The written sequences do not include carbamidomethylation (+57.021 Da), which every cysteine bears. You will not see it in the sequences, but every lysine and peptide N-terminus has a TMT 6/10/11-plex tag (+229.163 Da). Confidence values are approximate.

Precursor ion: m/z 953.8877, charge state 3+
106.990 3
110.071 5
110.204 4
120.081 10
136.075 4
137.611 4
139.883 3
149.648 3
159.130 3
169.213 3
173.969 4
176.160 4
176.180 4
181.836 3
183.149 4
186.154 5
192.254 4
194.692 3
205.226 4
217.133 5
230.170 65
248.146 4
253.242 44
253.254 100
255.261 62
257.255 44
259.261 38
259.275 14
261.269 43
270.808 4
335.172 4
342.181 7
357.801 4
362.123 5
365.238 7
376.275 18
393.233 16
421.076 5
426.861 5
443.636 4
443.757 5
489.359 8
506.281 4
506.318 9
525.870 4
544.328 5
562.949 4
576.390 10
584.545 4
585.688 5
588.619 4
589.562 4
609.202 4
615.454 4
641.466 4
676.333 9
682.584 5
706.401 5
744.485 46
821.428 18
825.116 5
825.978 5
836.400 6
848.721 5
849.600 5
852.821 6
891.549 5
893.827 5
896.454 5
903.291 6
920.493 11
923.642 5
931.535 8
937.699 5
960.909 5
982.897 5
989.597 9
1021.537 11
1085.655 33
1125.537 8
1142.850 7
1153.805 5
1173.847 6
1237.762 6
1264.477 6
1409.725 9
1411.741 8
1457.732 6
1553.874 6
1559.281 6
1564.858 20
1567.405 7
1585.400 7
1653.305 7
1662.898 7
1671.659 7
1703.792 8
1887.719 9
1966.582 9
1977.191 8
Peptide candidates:
1. YLAEDVTAKDPLPPFPASIK	0.99
Monoisotopic mass: 2858.6402 Da; Share of listed intensity explained: 29%; Bonds covered: 13 of 19; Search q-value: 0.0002; Protein match: Gephyrin (MGAL_10B092301A, A0A8B6HQN3); Organism: Mytilus galloprovincialis; Stretches of unproven order: A3-E4, A8-D10, P11-L12, P16-A17
Annotated peaks: immonium F at 120.081, immonium Y at 136.075, intact tag at 230.170, int PPF at 342.181, a1+ at 365.238, y1+ at 376.275, b1+ at 393.233, y2+ at 489.359, b2+ at 506.318, int AKD at 544.328, y3+ at 576.390, b4+ at 706.401, y5+ at 744.485, b5+ at 821.428, y6+ at 891.549, b6+ at 920.493, b7+ at 1021.537, y8+ at 1085.655, b10+ at 1564.858

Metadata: Material from Mytilus galloprovincialis was analysed. The sample: material: oocytes; multiplexed conditions: seawater control, DMSO 1.5 M, ethylene glycol 1.5 M, each cryoprotectant with flash freezing or monitored slow freezing; fraction: 6. Protein digestion was performed with trypsin. Data acquired on LTQ Orbitrap Elite.